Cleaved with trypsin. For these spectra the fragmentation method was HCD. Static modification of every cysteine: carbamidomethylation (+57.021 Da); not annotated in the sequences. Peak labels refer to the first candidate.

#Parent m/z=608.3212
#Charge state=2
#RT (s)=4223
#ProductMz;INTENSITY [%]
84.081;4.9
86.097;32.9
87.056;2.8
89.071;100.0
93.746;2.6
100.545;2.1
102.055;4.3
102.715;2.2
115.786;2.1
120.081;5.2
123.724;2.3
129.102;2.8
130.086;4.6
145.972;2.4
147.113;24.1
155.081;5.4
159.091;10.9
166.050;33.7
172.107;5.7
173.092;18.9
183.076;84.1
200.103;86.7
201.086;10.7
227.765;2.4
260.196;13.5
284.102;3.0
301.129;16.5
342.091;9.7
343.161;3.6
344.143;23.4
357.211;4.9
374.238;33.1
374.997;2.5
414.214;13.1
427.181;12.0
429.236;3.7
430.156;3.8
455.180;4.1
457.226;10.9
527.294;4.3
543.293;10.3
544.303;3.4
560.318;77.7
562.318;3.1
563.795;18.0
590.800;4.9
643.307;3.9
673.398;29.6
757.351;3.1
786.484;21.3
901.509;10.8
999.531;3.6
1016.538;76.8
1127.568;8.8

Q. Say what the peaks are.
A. [(147.113, "y1 +K"), (260.196, "y2 +I"), (374.238, "y3 +N"), (560.318, "y4 +W"), (673.398, "y5 +I"), (786.484, "y6 +L"), (901.509, "y7 +D"), (1016.538, "y8 +N[Deamidated]"), (200.103, "b2 +AQ"), (430.156, "b4 +N[Deamidated]D"), (129.102, "y1-H2O"), (130.086, "y1-NH3"), (357.211, "y3-NH3"), (543.293, "y4-NH3"), (1127.568, "y9-NH3"), (563.795, "y9-H2O++"), (183.076, "b2-NH3"), (172.107, "a2"), (301.129, "internal-WN"), (344.143, "internal-N[Deamidated]DL"), (414.214, "internal-IWN"), (457.226, "internal-N[Deamidated]DLI"), (527.294, "internal-LIWN"), (84.081, "K-NH3 immonium"), (86.097, "L/I immonium"), (87.056, "N immonium"), (159.091, "W immonium")]

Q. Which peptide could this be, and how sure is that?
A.
1. AQN[Deamidated]DLIWNIK, probability 99%

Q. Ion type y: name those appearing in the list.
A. y1, y2, y3, y4, y5, y6, y7 and y8.

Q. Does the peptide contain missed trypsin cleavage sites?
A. No missed cleavages.

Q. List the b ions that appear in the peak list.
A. b2 and b4.